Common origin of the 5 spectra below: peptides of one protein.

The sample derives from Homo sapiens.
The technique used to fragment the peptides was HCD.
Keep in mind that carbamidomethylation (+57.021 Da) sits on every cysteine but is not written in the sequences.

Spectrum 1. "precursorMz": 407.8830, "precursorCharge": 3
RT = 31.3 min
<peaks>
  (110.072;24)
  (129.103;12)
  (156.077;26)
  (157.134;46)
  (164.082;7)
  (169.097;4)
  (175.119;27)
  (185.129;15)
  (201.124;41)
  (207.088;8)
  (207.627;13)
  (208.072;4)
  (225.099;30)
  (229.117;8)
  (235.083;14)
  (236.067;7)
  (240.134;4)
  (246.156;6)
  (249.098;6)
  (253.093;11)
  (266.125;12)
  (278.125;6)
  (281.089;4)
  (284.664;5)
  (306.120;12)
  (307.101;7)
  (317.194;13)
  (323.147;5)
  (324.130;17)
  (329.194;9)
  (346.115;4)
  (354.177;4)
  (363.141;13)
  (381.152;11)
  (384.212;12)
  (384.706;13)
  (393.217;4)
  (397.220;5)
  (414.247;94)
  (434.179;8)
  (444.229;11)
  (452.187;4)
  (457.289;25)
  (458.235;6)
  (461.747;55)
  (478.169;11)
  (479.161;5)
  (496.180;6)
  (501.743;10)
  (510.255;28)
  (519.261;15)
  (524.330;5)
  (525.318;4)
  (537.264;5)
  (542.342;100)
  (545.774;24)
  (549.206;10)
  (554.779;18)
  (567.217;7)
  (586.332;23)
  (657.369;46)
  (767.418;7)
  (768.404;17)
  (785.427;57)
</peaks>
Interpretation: LAN[+0.9840]HQDKPAAR (secure, 99%)
What each peak is:
* 542.342 = y5
* 414.247 = y4
* 785.427 = y7
* 461.747 = y8++
* 657.369 = y6
* 157.134 = a2
* 225.099 = internal N[+0.9840]H-CO
* 510.255 = y9-H2O++
* 175.119 = y1
* 545.774 = y10-H2O++
* 110.072 = H immonium
* 554.779 = y10++
* 768.404 = y7-NH3
* 324.130 = internal AN[+0.9840]H
* 519.261 = y9++
* 185.129 = b2
* 317.194 = y3
* 384.706 = y7-NH3++
* 207.627 = y4++
* 384.212 = y7-H2O++
* 266.125 = internal HQ
* 381.152 = internal N[+0.9840]HQ
* 253.093 = internal N[+0.9840]H
* 767.418 = y7-H2O
* 496.180 = internal N[+0.9840]HQD
* 246.156 = y2
* 397.220 = y4-NH3
* 525.318 = y5-NH3
* 452.187 = internal AN[+0.9840]HQ
* 393.217 = y7++
* 240.134 = internal PAA
* 169.097 = internal PA

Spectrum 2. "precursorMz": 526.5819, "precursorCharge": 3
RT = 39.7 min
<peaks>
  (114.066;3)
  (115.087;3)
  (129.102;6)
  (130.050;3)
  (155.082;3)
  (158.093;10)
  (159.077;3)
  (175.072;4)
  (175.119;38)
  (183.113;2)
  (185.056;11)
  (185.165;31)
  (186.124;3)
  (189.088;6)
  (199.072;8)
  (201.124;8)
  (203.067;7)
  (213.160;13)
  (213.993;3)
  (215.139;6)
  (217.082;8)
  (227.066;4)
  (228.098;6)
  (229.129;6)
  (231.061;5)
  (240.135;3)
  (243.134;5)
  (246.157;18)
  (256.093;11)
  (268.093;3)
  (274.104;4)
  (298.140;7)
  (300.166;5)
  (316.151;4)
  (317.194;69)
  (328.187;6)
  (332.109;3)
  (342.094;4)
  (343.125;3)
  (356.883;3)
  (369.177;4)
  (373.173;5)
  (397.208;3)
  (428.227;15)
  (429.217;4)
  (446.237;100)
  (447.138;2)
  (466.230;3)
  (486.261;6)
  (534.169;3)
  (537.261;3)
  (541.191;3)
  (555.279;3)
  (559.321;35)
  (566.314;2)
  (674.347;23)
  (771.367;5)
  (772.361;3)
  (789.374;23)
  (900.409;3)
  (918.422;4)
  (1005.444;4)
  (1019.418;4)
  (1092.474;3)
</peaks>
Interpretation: VLDSASSEDDLEAAR (secure, 99%)
What each peak is:
* 446.237 = y4
* 317.194 = y3
* 175.119 = y1
* 559.321 = y5
* 185.165 = a2
* 674.347 = y6
* 789.374 = p++
* 246.157 = y2
* 428.227 = y4-H2O
* 213.160 = b2
* 256.093 = internal DSA-H2O
* 185.056 = internal DS-H2O
* 158.093 = y1-NH3
* 217.082 = internal SE
* 199.072 = internal SE-H2O
* 203.067 = internal DS
* 298.140 = internal LDS-H2O
* 189.088 = internal SE-CO
* 229.129 = y2-NH3
* 328.187 = b3
* 215.139 = internal LE-CO
* 486.261 = b5
* 243.134 = internal LE
* 300.166 = y3-NH3
* 231.061 = internal DD
* 316.151 = internal LDS
* 1019.418 = b10
* 274.104 = internal DSA
* 918.422 = y8
* 1005.444 = y9
* 175.072 = internal SS
* 1092.474 = y10
* 397.208 = b4-H2O
* 332.109 = internal SED
* 555.279 = b6-H2O
* 900.409 = y8-H2O
* 159.077 = internal SA
* 447.138 = internal SEDD

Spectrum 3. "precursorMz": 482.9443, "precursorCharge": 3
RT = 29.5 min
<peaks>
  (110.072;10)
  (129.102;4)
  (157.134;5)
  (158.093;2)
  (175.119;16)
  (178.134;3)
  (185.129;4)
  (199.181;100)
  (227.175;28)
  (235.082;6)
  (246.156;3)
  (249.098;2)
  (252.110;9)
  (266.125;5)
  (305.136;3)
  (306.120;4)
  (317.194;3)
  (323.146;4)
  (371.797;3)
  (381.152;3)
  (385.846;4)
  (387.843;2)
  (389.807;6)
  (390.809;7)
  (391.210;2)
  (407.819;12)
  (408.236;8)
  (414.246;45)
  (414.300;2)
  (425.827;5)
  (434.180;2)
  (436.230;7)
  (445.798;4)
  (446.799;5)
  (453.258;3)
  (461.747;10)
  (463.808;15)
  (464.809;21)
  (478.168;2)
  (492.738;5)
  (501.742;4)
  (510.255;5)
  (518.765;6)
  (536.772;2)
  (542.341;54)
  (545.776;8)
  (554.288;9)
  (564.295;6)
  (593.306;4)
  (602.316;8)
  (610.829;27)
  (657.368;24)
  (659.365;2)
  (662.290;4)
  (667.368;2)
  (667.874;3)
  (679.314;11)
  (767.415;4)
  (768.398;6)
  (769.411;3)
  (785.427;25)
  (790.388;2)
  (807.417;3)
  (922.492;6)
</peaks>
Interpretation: LILANHQDKPAAR (secure, 99%)
What each peak is:
* 199.181 = a2
* 542.341 = y5
* 414.246 = y4
* 227.175 = b2
* 610.829 = y11++
* 785.427 = y7
* 657.368 = y6
* 175.119 = y1
* 461.747 = y8++
* 110.072 = H immonium
* 554.288 = y10++
* 252.110 = internal NH
* 602.316 = y11-NH3++
* 545.776 = y10-NH3++
* 436.230 = internal LANH
* 768.398 = y7-NH3
* 518.765 = y9++
* 922.492 = y8
* 266.125 = internal HQ
* 510.255 = y9-NH3++
* 157.134 = internal LA-CO
* 323.146 = internal ANH
* 767.415 = y7-H2O
* 185.129 = internal LA
* 246.156 = y2
* 317.194 = y3
* 381.152 = internal HQD
* 667.368 = y12++
* 158.093 = y1-NH3

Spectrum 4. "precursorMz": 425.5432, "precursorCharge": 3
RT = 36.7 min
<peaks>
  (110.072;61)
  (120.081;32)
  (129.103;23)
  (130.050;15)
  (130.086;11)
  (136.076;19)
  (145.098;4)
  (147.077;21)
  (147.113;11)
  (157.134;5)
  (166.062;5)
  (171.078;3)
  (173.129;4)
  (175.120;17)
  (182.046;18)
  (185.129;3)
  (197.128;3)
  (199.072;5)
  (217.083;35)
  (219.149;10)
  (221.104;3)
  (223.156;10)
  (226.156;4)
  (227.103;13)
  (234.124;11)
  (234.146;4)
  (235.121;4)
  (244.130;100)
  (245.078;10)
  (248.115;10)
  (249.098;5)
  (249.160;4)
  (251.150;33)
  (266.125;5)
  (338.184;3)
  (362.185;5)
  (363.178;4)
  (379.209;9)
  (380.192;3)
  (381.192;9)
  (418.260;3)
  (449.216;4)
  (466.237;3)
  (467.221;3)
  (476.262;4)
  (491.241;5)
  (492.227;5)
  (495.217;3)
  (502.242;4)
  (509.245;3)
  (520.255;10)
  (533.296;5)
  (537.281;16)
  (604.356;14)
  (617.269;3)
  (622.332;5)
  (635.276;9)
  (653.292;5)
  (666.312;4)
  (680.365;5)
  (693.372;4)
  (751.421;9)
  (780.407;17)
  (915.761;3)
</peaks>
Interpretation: N[+0.9840]ELHSALQHPQ (secure, 99%)
What each peak is:
* 244.130 = y2
* 110.072 = H immonium
* 217.083 = a2
* 251.150 = internal LH
* 147.077 = y1
* 780.407 = y7
* 130.050 = y1-NH3
* 227.103 = y2-NH3
* 248.115 = b4++
* 245.078 = b2
* 223.156 = internal LH-CO
* 381.192 = y3
* 635.276 = b6-H2O
* 379.209 = internal LQH
* 266.125 = internal QH
* 622.332 = y5
* 653.292 = b6
* 362.185 = internal ELH-H2O
* 492.227 = y4-NH3
* 157.134 = internal AL-CO
* 491.241 = y4-H2O
* 363.178 = y3-H2O
* 693.372 = y6
* 476.262 = internal LQHP
* 235.121 = internal HP
* 338.184 = internal LHS
* 380.192 = internal ELH
* 509.245 = y4
* 185.129 = internal AL
* 495.217 = b4

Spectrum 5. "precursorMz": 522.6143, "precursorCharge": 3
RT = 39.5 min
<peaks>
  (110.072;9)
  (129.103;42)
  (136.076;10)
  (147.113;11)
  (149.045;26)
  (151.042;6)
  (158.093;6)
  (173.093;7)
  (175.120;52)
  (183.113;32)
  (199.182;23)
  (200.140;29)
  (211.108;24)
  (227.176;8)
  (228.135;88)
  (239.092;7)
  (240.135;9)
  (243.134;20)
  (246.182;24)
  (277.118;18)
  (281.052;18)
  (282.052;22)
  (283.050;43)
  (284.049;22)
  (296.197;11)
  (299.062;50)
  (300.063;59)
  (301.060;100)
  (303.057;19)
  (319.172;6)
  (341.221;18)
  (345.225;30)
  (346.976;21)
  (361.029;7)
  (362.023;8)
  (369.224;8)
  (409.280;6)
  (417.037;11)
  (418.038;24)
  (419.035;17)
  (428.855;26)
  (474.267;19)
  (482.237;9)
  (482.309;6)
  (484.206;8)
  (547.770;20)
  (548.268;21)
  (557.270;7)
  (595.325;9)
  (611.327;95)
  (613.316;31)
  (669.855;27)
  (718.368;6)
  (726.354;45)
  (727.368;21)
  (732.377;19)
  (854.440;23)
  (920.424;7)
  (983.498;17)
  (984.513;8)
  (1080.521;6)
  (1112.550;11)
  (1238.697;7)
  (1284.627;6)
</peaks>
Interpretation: INLLEEKDHEAVR (secure, 99%)
What each peak is:
* 611.327 = y5
* 228.135 = b2
* 175.120 = y1
* 726.354 = y6
* 613.316 = y10++
* 345.225 = y3
* 200.140 = a2
* 669.855 = y11++
* 211.108 = b2-NH3
* 854.440 = y7
* 548.268 = y9-H2O++ isotope
* 547.770 = y9-H2O++
* 474.267 = y4
* 341.221 = b3
* 983.498 = y8
* 1112.550 = y9
* 110.072 = H immonium
* 718.368 = y12-NH3++
* 158.093 = y1-NH3

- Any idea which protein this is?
  ADP-ribosylation factor-like protein 15 (ARL15, Q9NXU5).

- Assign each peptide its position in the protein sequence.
  VLDSASSEDDLEAAR (106-120), NELHSALQHPQ (121-131), LILANHQDKPAAR (138-150), LANHQDKPAAR (140-150), INLLEEKDHEAVR (191-203).

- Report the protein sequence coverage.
  52/204 residues (25%).